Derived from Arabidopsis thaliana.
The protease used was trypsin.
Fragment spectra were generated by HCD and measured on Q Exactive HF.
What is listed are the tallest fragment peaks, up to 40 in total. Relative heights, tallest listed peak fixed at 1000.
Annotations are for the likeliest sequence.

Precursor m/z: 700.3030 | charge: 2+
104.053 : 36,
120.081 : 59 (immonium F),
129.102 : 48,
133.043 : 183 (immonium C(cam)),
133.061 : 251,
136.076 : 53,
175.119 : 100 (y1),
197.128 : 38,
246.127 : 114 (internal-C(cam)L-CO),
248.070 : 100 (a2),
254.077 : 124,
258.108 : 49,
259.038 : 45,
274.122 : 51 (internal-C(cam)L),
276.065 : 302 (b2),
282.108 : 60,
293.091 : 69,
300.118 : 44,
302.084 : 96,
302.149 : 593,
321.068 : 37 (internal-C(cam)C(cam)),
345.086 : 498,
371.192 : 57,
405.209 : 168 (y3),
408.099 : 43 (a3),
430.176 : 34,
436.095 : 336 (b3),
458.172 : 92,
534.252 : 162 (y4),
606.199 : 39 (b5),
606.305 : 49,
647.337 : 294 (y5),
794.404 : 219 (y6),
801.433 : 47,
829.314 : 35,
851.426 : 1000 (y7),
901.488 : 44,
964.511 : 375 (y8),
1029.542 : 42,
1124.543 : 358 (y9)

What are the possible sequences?
- DC(cam)C(cam)LGFLETER (confidence 0.99)

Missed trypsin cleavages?
Zero missed sites.

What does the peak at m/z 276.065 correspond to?
At m/z 276.065: b2, corresponding to the first 2 residues (DC), charge 1+.

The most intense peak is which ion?
At m/z 851.426: y7, corresponding to the last 7 residues (GFLETER), charge 1+.

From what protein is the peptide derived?
F15O4.11 (Q9LQH4), residues 1267 to 1277; number of other genes with the same peptide: 4.